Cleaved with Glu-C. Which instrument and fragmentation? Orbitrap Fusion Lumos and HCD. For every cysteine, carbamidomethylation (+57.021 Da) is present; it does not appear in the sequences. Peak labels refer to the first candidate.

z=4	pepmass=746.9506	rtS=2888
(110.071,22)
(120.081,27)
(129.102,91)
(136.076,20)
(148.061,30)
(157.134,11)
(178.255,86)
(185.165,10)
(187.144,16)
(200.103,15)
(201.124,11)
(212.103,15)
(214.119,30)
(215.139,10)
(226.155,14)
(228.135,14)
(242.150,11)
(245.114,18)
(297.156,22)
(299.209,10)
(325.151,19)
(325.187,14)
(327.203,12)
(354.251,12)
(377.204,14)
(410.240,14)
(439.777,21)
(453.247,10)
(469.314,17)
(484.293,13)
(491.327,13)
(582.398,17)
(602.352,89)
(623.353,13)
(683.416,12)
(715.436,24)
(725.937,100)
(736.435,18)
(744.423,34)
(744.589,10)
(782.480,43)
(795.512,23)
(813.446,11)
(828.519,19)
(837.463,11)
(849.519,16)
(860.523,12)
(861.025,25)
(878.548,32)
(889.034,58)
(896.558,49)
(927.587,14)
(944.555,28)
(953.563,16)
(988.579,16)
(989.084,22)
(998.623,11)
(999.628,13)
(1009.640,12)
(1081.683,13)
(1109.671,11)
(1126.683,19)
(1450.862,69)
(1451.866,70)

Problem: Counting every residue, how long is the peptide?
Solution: Peptide length = 29 residues.

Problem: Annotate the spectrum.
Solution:
y1 +E: 148.061
y3 +KT: 377.204
y5 +PK: 602.352
y6 +L: 715.436
y7 +L: 828.519
y8 +V: 927.587
y9 +A: 998.623
y10 +Q: 1126.683
y13 +PNI: 1450.862
y13++: 725.937
y13+++: 484.293
y14++ +L: 782.480
y16++ +GV: 860.523
y17++ +G: 889.034
y19++ +AQ: 988.579
b2 +LN: 228.135
b4 +KL: 469.314
b5 +L: 582.398
b8 +GGV: 795.512
b9 +T: 896.558
b10 +I: 1009.640
y18-NH3++: 944.555
b4-H2O++: 226.155
b9-H2O: 878.548
b9-H2O++: 439.777
internal TI-CO: 187.144
internal AQ: 200.103
internal VT: 201.124
internal PN: 212.103
internal GGV: 214.119
internal TI: 215.139
internal IQ: 242.150
internal LPN: 325.187
internal LGGV: 327.203
internal PKK: 354.251
internal PNIQ: 453.247
internal PNIQAV: 623.353
y19++ isotope: 989.084
y9 isotope: 999.628
y13 isotope: 1451.866

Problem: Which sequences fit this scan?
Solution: LNKLLGGVTIAQGGVLPNIQAVLLPKKTE
Match probability: 0.99
Other candidates: none in contention

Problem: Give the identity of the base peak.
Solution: At m/z 725.937: y13++, corresponding to the last 13 residues (PNIQAVLLPKKTE), charge 2+.